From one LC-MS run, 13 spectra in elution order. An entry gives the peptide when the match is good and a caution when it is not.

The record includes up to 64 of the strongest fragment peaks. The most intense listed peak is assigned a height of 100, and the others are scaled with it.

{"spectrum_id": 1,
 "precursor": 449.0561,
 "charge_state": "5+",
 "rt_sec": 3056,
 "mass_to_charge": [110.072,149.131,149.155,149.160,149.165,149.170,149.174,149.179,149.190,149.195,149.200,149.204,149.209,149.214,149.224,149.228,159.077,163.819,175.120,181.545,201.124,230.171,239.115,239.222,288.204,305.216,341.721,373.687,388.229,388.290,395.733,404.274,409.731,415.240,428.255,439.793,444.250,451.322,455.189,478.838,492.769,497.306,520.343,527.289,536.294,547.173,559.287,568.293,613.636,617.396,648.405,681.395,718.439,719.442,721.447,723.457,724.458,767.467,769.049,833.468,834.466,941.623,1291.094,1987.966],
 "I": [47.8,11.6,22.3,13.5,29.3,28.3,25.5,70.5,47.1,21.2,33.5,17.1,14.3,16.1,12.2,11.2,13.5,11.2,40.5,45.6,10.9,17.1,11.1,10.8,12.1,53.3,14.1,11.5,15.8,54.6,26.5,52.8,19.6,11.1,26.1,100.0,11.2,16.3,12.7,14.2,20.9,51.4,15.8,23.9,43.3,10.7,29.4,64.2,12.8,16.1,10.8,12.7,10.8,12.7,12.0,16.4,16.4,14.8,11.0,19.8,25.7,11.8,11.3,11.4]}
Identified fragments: 175.120 y1+ +R; 288.204 y2+ +I; 404.274 y4++ +SK(tmtpro); 439.793 y5++ +A; 497.306 y6++ +D; 681.395 b3+ +TM(ox)K(tmtpro); 409.731 b4++ +H; 568.293 b7++ +TTD; 617.396 b3-CH4SO+; 559.287 b7-H2O++; 455.189 int. HTTD; 110.072 imm(H); 305.216 whole tag
Candidates:
1) TM(ox)K(tmtpro)HTTDLDASK(tmtpro)IR (99%)
Precursor mass error: -0.1 ppm
Matched intensity: 34%
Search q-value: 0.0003
Protein match: Creatine kinase U-type, mitochondrial (Ckmt1, P30275)

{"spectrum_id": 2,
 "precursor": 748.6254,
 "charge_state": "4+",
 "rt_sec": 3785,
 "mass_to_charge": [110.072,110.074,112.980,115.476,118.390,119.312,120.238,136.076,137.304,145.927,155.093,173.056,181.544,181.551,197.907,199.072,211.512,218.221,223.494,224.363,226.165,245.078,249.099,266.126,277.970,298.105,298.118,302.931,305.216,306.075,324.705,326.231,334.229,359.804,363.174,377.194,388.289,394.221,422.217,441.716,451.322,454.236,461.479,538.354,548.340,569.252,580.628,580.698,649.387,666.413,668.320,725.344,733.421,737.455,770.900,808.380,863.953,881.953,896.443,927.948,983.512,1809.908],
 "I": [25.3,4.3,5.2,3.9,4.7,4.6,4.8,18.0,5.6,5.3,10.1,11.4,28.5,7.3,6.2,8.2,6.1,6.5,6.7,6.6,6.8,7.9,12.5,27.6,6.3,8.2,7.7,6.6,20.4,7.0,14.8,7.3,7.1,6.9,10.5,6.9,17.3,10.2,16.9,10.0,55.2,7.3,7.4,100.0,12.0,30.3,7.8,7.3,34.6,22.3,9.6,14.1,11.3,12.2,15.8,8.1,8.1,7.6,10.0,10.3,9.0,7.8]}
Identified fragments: 451.322 y1+ +K(tmtpro); 226.165 y1++; 538.354 y2+ +S; 666.413 y3+ +Q; 737.455 y4+ +A; 266.126 b2+ +HQ; 422.217 b4+ +GV; 569.252 b5+ +M(ox); 668.320 b6+ +V; 725.344 b7+ +G; 363.174 b7++; 649.387 y3-NH3+; 324.705 y3-H2O++; 249.099 b2-NH3+; 394.221 a4+; 173.056 int. GD; 245.078 int. DE; 548.340 int. K(tmtpro)D; 733.421 int. GQK(tmtpro)D; 110.072 imm(H); 136.076 imm(Y); 305.216 whole tag
Candidates:
1) HQGVM(ox)VGMGQK(tmtpro)DCYVGDEAQSK(tmtpro) (90%)
Precursor mass error: +6.0 ppm
Matched intensity: 60%
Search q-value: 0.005
Protein match: Beta-actin-like protein 2 (Actbl2, Q8BFZ3)

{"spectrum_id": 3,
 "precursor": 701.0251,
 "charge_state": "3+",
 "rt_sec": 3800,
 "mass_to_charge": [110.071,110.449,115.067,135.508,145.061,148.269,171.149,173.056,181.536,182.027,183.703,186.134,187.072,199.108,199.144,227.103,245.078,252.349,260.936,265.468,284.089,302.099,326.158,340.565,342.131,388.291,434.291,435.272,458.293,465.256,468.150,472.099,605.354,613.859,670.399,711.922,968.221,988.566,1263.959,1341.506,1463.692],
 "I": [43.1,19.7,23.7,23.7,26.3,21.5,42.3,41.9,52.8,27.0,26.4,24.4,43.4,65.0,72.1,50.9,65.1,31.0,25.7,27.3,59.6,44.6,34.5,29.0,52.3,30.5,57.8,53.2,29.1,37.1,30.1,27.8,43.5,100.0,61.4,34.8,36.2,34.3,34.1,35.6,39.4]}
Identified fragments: 199.144 b2+ +VV; 435.272 b4+ +VH; 434.291 b5++ +K(tmtpro); 613.859 b8++ +ETE; 670.399 b9++ +I; 245.078 y2-H2O+; 302.099 y3-H2O+; 711.922 b10-H2O++; 171.149 a2+; 342.131 int. PED; 110.071 imm(H)
Candidates:
1) VVVHK(tmtpro)ETEITPEDGED (80%)

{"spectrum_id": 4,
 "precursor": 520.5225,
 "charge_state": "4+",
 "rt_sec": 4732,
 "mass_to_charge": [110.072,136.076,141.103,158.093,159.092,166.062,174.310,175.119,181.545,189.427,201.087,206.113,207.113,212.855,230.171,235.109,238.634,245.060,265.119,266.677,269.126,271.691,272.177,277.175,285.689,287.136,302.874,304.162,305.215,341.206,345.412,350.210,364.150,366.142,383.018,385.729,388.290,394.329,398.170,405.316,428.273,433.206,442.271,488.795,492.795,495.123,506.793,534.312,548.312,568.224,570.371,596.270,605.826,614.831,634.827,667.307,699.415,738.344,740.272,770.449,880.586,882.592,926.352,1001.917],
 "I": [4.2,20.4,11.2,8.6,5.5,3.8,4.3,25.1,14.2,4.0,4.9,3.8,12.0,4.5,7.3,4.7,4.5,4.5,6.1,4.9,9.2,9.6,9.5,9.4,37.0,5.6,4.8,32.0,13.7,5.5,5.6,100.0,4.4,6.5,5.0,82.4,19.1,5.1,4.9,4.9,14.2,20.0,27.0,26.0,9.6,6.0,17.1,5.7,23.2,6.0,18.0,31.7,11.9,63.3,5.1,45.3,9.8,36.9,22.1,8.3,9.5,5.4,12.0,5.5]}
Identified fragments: 175.119 y1+ +R; 304.162 y2+ +E; 433.206 y3+ +E; 596.270 y4+ +Y; 667.307 y5+ +A; 738.344 y6+ +A; 570.371 b2+ +(tmtpro)-KH; 285.689 b2++; 699.415 b3+ +E; 350.210 b3++; 770.449 b4+ +A; 385.729 b4++; 442.271 b5++ +I; 506.793 b6++ +E; 614.831 b8++ +TD; 158.093 y1-NH3+; 287.136 y2-NH3+; 277.175 b2-NH3++; 341.206 b3-H2O++; 548.312 b7-H2O++; 605.826 b8-H2O++; 405.316 a1+; 201.087 int. EA; 207.113 int. AY-CO; 235.109 int. AY; 364.150 int. AYE; 110.072 imm(H); 136.076 imm(Y); 305.215 whole tag
Candidates:
1) (tmtpro)-KHEAIETDIAAYEER (70%)
2) K(tmtpro)HEAIETDIAAYEER (30%)
Protein match: Spectrin beta chain, non-erythrocytic 1 (Sptbn1, Q62261)

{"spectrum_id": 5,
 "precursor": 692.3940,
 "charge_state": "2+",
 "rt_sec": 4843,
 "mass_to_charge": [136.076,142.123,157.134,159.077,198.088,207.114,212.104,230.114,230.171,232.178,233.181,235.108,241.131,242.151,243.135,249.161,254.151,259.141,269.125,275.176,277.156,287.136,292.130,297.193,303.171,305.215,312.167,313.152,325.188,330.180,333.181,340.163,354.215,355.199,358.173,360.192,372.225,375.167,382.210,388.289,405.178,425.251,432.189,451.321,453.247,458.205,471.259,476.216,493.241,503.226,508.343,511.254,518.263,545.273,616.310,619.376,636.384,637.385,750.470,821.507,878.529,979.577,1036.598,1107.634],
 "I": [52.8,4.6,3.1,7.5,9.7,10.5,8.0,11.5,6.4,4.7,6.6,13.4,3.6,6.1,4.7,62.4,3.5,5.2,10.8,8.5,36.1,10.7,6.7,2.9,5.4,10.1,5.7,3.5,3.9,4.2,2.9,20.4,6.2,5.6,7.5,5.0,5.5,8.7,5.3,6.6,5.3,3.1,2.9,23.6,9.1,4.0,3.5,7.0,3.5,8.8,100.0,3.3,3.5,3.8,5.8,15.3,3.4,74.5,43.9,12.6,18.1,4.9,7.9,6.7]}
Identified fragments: 451.321 y1+ +K(tmtpro); 508.343 y2+ +G; 637.385 y3+ +E; 750.470 y4+ +L; 821.507 y5+ +A; 878.529 y6+ +G; 979.577 y7+ +T; 1036.598 y8+ +G; 1107.634 y9+ +A; 277.156 b2+ +IY; 619.376 y3-H2O+; 330.180 b3-H2O+; 545.273 b6-H2O+; 616.310 b7-H2O+; 249.161 a2+; 159.077 int. GT; 207.114 int. YA-CO; 212.104 int. AGT-H2O; 230.114 int. AGT; 235.108 int. YA; 242.151 int. GAL; 243.135 int. LE; 287.136 int. AGTG; 292.130 int. YAG; 136.076 imm(Y); 305.215 whole tag
Candidates:
1) IYAGTGALEGK(tmtpro) (99%)
Precursor mass error: +0.3 ppm
Matched intensity: 72%
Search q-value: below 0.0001
Protein match: Synaptojanin-1 (Synj1, Q8CHC4)

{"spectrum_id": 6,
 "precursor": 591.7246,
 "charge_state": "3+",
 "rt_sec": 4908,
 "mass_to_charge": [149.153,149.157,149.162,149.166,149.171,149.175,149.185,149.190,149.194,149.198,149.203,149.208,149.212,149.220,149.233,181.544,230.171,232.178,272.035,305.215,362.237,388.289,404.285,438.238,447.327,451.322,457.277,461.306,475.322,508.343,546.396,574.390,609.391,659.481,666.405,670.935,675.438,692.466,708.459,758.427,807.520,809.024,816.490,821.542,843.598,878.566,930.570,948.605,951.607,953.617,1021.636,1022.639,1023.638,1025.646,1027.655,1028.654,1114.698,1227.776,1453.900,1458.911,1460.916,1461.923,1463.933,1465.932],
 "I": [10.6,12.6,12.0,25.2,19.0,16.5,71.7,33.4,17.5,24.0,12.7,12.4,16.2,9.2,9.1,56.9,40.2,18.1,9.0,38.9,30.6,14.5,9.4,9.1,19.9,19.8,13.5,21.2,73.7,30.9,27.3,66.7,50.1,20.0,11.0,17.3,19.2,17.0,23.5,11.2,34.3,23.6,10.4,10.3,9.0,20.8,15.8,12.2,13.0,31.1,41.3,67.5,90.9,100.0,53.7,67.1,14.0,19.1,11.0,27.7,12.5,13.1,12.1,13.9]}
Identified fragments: 451.322 y1+ +K(tmtpro); 930.570 y5+; 1114.698 y7+ +IA; 1227.776 y8+ +I; 546.396 b2+ +IK(tmtpro); 659.481 b3+ +I; 843.598 b5+ +IA; 816.490 y4-NH3+; 457.277 y5-NH3++; 821.542 y9-H2O++; 305.215 whole tag
Candidates:
1) IK(tmtpro)IIAPPERK(tmtpro) (45%)

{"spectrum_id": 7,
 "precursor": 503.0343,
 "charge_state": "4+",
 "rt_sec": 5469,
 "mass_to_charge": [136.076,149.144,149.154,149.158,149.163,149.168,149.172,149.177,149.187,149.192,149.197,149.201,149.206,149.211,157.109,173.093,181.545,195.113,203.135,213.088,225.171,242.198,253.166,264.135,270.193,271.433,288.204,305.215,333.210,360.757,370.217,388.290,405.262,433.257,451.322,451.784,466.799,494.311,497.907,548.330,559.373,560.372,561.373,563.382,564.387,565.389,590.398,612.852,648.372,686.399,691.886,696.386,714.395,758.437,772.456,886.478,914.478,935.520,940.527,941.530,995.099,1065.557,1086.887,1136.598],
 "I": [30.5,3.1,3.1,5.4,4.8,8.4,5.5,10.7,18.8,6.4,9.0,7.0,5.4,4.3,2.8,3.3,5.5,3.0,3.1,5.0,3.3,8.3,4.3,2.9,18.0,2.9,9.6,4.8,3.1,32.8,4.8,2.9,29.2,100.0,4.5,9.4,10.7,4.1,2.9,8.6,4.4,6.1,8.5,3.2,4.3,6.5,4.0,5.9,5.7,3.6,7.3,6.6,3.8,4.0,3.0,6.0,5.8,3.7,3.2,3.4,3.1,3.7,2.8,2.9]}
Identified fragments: 451.322 y1+ +K(tmtpro); 360.757 y3++ +LR; 466.799 y5++ +PD; 548.330 y6++ +Y; 612.852 y7++ +E; 648.372 y8++ +A; 691.886 y9++ +S; 270.193 b2+ +RL; 433.257 b3+ +Y; 714.395 b6+ +PPS; 914.478 b8+ +AE; 590.398 y2-NH3+; 253.166 b2-NH3+; 696.386 b6-H2O+; 242.198 a2+; 405.262 a3+; 686.399 a6+; 886.478 a8+; 195.113 int. PP; 213.088 int. PD; 136.076 imm(Y); 305.215 whole tag
Candidates:
1) RLYPPSAEYPDLRK(tmtpro) (99%)
Precursor mass error: +0.7 ppm
Matched intensity: 59%
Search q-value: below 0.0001
Protein match: Creatine kinase U-type, mitochondrial (Ckmt1, P30275)

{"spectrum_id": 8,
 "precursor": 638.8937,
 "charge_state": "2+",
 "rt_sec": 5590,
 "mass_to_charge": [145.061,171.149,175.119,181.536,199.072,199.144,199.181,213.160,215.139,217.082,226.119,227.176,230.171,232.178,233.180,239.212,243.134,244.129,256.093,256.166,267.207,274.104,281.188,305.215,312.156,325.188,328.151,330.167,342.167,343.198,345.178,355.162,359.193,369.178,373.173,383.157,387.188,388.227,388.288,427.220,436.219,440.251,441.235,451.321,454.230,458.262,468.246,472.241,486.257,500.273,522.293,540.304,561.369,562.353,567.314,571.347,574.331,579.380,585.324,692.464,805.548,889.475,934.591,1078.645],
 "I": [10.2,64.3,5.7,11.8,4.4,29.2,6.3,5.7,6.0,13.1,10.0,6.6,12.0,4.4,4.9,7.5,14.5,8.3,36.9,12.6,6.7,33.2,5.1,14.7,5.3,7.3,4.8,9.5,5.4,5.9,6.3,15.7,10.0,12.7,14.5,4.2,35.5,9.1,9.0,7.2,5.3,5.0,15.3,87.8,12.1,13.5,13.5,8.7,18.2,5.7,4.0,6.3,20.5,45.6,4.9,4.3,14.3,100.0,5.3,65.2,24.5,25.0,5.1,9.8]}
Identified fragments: 451.321 y1+ +K(tmtpro); 579.380 y2+ +Q; 692.464 y3+ +I; 805.548 y4+ +L; 934.591 y5+ +E; 1078.645 y7+ +GS; 199.144 b2+ +VV; 256.166 b3+ +G; 343.198 b4+ +S; 472.241 b5+ +E; 585.324 b6+ +L; 561.369 y2-H2O+; 562.353 y2-NH3+; 325.188 b4-H2O+; 454.230 b5-H2O+; 567.314 b6-H2O+; 171.149 a2+; 145.061 int. GS; 199.072 int. SE-H2O; 199.181 int. LI-CO; 215.139 int. EL-CO; 217.082 int. SE; 226.119 int. VGS-H2O; 227.176 int. LI; 243.134 int. EL; 244.129 int. VGS; 256.093 int. GSE-H2O; 274.104 int. GSE; 312.156 int. SEL-H2O; 330.167 int. SEL; 373.173 int. VGSE; 387.188 int. GSEL; 305.215 whole tag
Candidates:
1) VVGSELIQK(tmtpro) (99%)
Precursor mass error: +0.4 ppm
Matched intensity: 73%
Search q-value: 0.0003
Protein match: 26S proteasome regulatory subunit 4 (Psmc1, P62192)

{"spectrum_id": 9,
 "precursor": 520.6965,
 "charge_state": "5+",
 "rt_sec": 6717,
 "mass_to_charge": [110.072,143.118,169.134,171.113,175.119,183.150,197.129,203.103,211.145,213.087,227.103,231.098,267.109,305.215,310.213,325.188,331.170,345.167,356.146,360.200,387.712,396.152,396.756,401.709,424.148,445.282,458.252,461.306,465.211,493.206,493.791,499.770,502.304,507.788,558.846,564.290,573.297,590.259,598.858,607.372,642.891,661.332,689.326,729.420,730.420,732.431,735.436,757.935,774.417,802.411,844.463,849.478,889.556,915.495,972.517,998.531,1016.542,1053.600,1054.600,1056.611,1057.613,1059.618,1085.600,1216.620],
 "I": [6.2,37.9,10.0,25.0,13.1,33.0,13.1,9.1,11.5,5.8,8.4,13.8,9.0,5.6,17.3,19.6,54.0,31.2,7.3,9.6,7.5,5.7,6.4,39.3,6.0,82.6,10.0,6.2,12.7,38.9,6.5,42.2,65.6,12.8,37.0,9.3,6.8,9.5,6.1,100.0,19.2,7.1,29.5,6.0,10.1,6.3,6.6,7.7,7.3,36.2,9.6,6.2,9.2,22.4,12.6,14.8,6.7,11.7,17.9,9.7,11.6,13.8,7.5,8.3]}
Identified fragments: 175.119 y1+ +R; 360.200 y3+ +AN; 396.756 y4++ +K(tmtpro); 889.556 y5+ +P; 445.282 y5++; 502.304 y6++ +N; 558.846 y7++ +L; 607.372 y8++ +P; 642.891 y9++ +A; 757.935 y11++ +TE; 171.113 b2+ +VA; 972.517 b9+; 1085.600 b10+ +L; 493.791 y6-NH3++; 598.858 y8-NH3++; 143.118 a2+; 1057.613 a10+; 310.213 int. PVL; 325.188 int. PLN; 356.146 int. PEE; 396.152 int. EEH; 493.206 int. PEEH; 590.259 int. PEEHP; 689.326 int. PEEHPV; 110.072 imm(H); 305.215 whole tag
Candidates:
1) VAPEEHPVLLTEAPLNPK(tmtpro)ANR (99%)
Precursor mass error: +0.3 ppm
Matched intensity: 52%
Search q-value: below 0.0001

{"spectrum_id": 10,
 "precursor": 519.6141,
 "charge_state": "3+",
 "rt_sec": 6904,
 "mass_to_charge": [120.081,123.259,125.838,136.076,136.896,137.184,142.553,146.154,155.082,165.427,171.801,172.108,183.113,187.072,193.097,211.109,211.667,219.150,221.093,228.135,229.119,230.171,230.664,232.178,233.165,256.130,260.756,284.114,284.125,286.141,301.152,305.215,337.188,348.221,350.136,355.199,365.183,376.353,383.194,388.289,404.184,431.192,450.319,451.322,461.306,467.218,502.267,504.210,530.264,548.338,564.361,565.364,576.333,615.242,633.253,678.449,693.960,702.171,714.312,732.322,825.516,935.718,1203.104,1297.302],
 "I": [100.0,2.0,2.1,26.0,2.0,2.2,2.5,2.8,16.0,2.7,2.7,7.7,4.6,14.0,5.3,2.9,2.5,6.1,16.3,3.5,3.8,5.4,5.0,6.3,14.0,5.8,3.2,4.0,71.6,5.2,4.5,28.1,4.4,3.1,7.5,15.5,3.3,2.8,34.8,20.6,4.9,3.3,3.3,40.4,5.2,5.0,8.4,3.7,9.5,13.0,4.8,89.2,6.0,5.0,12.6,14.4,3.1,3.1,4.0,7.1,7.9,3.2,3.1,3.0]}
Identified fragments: 451.322 y1+ +K(tmtpro); 565.364 y2+ +N; 678.449 y3+ +I; 825.516 y4+ +F; 221.093 b2+ +YG; 350.136 b3+ +E; 504.210 b5+ +PG; 633.253 b6+ +E; 732.322 b7+ +V; 548.338 y2-NH3+; 615.242 b6-H2O+; 714.312 b7-H2O+; 193.097 a2+; 155.082 int. PG; 187.072 int. GE; 211.109 int. EV-H2O; 228.135 int. IN; 229.119 int. EV; 284.125 int. GEP; 286.141 int. GEV; 383.194 int. PGEV; 530.264 int. PGEVF; 120.081 imm(F); 136.076 imm(Y); 305.215 whole tag
Candidates:
1) YGEPGEVFINK(tmtpro) (99%)
Precursor mass error: -0.1 ppm
Matched intensity: 74%
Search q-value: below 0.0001
Protein match: Splicing factor, proline- and glutamine-rich (Sfpq, Q8VIJ6)

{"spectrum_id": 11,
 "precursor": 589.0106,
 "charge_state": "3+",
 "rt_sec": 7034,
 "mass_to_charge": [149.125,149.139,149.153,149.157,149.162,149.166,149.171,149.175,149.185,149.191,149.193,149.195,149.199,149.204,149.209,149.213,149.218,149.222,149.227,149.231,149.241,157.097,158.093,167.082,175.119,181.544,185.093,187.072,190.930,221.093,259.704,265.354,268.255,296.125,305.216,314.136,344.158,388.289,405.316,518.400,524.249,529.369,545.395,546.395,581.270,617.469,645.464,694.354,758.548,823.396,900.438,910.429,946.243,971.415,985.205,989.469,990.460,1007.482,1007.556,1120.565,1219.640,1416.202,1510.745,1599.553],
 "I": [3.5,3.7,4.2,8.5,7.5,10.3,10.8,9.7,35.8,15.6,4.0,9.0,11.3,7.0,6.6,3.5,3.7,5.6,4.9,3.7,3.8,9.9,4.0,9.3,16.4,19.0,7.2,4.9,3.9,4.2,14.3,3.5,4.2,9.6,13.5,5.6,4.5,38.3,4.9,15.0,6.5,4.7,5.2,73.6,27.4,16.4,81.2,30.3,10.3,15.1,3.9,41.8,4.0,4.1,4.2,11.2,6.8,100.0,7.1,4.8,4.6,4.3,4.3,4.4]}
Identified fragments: 175.119 y1+ +R; 524.249 y4+ +YGE; 581.270 y5+ +G; 694.354 y6+ +L; 823.396 y7+ +E; 910.429 y8+ +S; 1007.482 y9+ +P; 1120.565 y10+ +I; 1219.640 y11+ +V; 546.395 b2+ +K(tmtpro)L; 645.464 b3+ +V; 758.548 b4+ +I; 158.093 y1-NH3+; 344.158 y3-NH3+; 989.469 y9-H2O+; 990.460 y9-NH3+; 529.369 b2-NH3+; 405.316 a1+; 518.400 a2+; 617.469 a3+; 157.097 int. PS-CO; 167.082 int. PS-H2O; 185.093 int. PS; 187.072 int. GE; 221.093 int. GY; 296.125 int. PSE-H2O; 314.136 int. PSE; 305.216 whole tag
Candidates:
1) K(tmtpro)LVIPSELGYGER (75%)
2) (tmtpro)-KLVIPSELGYGER (20%)
Protein match: Peptidyl-prolyl cis-trans isomerase FKBP2 (Fkbp2, P45878)

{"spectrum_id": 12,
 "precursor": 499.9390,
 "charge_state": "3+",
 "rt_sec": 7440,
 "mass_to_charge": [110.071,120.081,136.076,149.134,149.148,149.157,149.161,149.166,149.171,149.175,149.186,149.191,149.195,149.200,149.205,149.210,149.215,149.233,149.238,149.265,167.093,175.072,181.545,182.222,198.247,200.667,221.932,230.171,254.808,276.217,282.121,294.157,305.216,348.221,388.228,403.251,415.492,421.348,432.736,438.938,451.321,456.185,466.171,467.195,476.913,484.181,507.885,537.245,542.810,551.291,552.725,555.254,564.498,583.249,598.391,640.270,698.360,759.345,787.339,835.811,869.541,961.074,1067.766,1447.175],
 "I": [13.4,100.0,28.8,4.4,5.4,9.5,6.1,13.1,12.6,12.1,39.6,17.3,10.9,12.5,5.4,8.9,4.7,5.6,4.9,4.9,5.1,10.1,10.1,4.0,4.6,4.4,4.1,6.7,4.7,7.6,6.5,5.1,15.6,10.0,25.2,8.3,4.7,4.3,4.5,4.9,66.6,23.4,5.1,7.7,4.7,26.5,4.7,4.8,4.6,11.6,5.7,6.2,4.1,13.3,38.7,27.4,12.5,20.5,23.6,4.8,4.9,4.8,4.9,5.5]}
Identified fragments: 451.321 y1+ +K(tmtpro); 598.391 y2+ +F; 484.181 b5+; 583.249 b6+ +V; 640.270 b7+ +G; 787.339 b8+ +F; 466.171 b5-H2O+; 175.072 a2+; 456.185 a5+; 555.254 a6+; 759.345 a8+; 282.121 int. SGH; 294.157 int. GHV; 110.071 imm(H); 120.081 imm(F); 305.216 whole tag
Candidates:
1) DSSGHVGFIFK(tmtpro) (99%)
Precursor mass error: +0.2 ppm
Matched intensity: 50%
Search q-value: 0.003
Protein match: Syntenin-1 (Sdcbp, O08992)

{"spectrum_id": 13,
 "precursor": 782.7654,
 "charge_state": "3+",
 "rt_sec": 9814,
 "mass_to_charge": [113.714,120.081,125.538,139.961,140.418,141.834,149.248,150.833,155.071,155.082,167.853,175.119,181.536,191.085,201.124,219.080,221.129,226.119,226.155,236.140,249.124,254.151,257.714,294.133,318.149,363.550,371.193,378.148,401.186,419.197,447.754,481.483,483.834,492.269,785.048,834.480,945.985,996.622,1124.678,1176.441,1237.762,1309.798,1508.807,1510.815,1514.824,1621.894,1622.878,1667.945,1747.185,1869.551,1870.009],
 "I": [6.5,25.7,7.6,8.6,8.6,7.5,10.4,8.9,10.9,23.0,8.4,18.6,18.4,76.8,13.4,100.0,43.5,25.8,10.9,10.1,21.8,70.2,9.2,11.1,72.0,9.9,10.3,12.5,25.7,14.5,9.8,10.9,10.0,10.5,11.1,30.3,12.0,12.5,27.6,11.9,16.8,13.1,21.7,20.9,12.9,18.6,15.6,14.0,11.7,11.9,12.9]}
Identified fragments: 175.119 y1+ +R; 996.622 y5+; 1124.678 y6+ +Q; 1237.762 y7+ +I; 1667.945 y12+; 834.480 y12++; 219.080 b2+ +M(ox)A; 318.149 b3+ +V; 419.197 b4+ +T; 155.082 b2-CH4SO+; 254.151 b3-CH4SO+; 401.186 b4-H2O+; 191.085 a2+; 201.124 int. VT; 221.129 int. TF-CO; 249.124 int. TF; 371.193 int. IQE; 120.081 imm(F)
Candidates:
1) M(ox)AVTFIGNSTAIQELFK(tmtpro)R (90%)
Precursor mass error: +0.2 ppm
Matched intensity: 61%
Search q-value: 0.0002
Protein match: Tubulin beta-5 chain (Tubb5, P99024)

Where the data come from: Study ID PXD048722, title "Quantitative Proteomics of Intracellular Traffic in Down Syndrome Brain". Organism: Mus musculus. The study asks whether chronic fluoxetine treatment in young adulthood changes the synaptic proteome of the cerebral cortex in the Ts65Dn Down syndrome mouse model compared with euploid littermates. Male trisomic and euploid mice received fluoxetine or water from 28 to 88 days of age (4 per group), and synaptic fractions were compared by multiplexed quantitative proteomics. Recorded for this sample: strain: Ts65Dn x B6C3F1 offspring; material: cerebral cortex synaptic fraction; extract: Triton-insoluble synaptic fraction. Protease: trypsin. The instrument was Orbitrap Fusion.